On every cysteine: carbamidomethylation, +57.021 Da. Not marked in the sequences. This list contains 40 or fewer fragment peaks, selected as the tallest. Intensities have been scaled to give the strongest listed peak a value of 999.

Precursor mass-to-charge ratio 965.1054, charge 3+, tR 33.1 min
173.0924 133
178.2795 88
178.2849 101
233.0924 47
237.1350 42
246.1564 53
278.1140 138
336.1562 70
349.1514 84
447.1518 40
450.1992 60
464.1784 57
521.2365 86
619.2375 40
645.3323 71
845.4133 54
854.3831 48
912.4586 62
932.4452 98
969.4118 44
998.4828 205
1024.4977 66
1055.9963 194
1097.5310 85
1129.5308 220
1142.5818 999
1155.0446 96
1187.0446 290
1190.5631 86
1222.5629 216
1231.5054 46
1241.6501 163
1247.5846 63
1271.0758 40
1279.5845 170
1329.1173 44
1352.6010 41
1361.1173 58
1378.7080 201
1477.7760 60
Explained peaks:
y2 +AR 246.16
y6 645.33
y8 +AE 845.41
y9 +S 932.45
y11 +PL 1142.58
y12 +V 1241.65
y13 +H 1378.71
y14 +V 1477.78
y17^2 +QM[+15.9949]A 912.46
y19^2 +GD 998.48
y20^2 +D 1056.00
y21^2 +F 1129.53
y22^2 +D 1187.04
y23^2 +A 1222.56
y24^2 +N 1279.58
y25^2 +Y 1361.12
b2 +TA 173.09
b3 +Y 336.16
b4 +N 450.20
b5 +A 521.24
y21-64^2 1097.53
y22-64^2 1155.04
y23-64^2 1190.56
y24-64^2 1247.58
y24-17^2 1271.08
y25-64^2 1329.12
y25-17^2 1352.60
b6-17 619.24
VH internal 237.14
YN internal 278.11
AYN internal 349.15
YNAD internal 464.18
Leading candidate: TAYNADFDGDQM[+15.9949]AVHVPLSAEAQAEAR [99%]
Elemental formula: C122H185N35O45S
Intensity explained: 90%
Measured neutral mass: 2892.294 Da

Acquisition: Digestion enzyme: trypsin. The data come from Orbitrap Fusion Lumos.